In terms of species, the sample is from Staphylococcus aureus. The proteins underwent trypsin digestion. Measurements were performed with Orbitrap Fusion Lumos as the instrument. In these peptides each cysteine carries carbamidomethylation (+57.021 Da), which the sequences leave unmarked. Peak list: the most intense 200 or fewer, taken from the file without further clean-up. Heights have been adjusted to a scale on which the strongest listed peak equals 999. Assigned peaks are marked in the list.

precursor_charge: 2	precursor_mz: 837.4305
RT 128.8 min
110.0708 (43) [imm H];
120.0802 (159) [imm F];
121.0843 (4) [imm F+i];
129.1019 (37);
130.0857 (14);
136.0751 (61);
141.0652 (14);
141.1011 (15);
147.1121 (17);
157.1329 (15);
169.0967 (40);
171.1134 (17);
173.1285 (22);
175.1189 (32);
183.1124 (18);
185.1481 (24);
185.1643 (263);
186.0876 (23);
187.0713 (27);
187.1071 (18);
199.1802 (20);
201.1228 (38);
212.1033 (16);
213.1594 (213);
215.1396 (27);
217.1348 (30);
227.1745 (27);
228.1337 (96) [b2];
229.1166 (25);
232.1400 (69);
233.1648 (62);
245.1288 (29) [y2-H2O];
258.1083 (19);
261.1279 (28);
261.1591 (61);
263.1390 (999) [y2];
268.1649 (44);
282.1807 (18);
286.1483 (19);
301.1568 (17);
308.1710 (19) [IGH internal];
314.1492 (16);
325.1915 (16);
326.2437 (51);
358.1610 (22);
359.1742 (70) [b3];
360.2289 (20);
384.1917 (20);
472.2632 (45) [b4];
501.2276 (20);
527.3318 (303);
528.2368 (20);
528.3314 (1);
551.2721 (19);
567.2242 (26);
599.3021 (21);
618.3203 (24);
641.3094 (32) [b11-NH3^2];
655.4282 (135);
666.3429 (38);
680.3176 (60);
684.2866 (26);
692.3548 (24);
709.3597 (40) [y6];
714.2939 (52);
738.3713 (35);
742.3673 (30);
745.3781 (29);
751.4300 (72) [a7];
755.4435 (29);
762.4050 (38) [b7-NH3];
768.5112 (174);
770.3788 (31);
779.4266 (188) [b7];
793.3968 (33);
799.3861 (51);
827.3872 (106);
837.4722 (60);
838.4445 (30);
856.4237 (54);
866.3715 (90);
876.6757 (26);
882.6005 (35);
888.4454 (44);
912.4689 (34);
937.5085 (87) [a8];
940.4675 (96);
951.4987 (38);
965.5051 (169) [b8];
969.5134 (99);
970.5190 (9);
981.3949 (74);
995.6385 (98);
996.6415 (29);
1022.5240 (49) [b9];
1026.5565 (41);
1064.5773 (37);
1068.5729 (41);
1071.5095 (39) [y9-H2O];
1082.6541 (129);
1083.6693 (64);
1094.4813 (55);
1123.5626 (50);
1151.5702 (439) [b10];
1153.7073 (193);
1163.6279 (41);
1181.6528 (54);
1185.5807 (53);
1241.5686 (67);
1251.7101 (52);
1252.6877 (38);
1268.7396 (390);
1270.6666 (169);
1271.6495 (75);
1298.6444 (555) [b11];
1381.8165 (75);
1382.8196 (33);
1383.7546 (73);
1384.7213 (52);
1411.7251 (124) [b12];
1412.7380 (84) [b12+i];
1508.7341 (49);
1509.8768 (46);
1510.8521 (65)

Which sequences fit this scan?
1. LNMIIGHWGEFIPF - firm, 99%

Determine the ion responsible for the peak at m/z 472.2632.
Identity of m/z 472.2632: b4 - the first 4 residues (LNMI), charge 1+.

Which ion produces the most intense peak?
m/z 263.1390, ion y2, the last 2 residues (PF), charge 1+.

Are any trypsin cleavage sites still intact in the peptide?
It has none.